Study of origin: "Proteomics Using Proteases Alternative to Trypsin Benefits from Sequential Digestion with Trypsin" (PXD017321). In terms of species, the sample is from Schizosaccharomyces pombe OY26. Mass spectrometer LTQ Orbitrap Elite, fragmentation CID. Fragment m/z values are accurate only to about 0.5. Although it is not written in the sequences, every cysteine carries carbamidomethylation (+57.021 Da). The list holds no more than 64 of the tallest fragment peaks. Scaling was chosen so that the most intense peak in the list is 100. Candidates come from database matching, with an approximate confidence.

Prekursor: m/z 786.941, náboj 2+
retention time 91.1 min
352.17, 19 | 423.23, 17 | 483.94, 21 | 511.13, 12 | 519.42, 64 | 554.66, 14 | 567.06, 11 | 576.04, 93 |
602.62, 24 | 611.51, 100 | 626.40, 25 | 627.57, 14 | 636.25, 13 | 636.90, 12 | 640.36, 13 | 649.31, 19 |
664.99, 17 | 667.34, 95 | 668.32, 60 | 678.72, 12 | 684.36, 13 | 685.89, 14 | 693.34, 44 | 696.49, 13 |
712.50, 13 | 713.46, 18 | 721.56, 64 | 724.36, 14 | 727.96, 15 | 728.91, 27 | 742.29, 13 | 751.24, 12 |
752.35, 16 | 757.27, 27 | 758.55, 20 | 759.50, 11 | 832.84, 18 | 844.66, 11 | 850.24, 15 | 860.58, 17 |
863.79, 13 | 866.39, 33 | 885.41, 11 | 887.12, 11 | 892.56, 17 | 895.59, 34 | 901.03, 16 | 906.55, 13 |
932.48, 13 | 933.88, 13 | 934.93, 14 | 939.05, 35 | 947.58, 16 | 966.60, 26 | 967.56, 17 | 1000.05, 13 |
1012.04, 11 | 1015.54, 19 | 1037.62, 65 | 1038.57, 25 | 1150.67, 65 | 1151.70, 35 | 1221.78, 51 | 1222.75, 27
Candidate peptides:
1. RIINEPTAAAIAYGL: high
Formula: C71H117N19O21; Calculated mass: 1571.8671 Da; Explained intensity: 45%; Peptide ends: one end was not made by the enzyme; Order not fixed by the main ion series: R1-E5, P6-A8, Y13-G14
Peak labels: 611.51 [b12^2+]; 576.04 [b11^2+]; 1037.62 [b10]; 1150.67 [b11]; 721.56 [b14^2+]; 519.42 [b10^2+]; 1221.78 [b12]; 1151.70 [b11 isotope]; 895.59 [b8]; 1222.75 [b12 isotope]; 966.60 [b9]; 1038.57 [b10 isotope]; 626.40 [b5]; 352.17 [y3]; 967.56 [b9 isotope]; 423.23 [y4]; 947.58 [y10]